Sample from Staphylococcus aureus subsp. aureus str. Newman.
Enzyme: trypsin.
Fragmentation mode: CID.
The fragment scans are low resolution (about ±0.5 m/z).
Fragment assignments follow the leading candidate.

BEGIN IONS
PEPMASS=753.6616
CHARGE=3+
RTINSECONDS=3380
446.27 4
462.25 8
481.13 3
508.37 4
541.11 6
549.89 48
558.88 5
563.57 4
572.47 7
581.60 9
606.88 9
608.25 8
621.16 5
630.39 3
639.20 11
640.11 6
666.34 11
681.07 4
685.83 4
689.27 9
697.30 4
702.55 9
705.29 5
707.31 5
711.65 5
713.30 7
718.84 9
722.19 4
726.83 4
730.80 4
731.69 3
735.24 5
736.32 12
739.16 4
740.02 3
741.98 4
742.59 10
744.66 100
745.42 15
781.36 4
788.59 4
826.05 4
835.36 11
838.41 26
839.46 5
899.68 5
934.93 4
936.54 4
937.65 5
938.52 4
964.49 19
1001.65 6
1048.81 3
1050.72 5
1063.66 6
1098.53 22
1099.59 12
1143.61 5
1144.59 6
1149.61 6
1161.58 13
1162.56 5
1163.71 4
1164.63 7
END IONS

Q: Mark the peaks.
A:
462.25 y_4
666.34 y_6 +GF
781.36 y_7 +D
838.41 y_8 +G
1098.53 y_10 +PY
549.89 y_10^2+
606.88 y_11^2+ +N
685.83 y_13^2+ +AS
1161.58 b_10
581.60 b_10^2+
934.93 b_17^2+
702.55 b_12-18^2+
839.46 y_8 iso1
1099.59 y_10 iso1
1162.56 b_10 iso1

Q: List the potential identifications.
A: LYHQMSEASNPYGDGFASER
Probability correct: 99%

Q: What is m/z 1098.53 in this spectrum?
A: At m/z 1098.53: y_10, corresponding to the last 10 residues (PYGDGFASER), charge 1+.

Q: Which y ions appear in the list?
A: y4, y6, y7, y8, y10, y11 and y13.

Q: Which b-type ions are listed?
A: b10 and b17.

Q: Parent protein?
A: UDP-N-acetylglucosamine 2-epimerase (non-hydrolyzing) (mnaA, A0A0H3KHZ3), residues 338 to 357.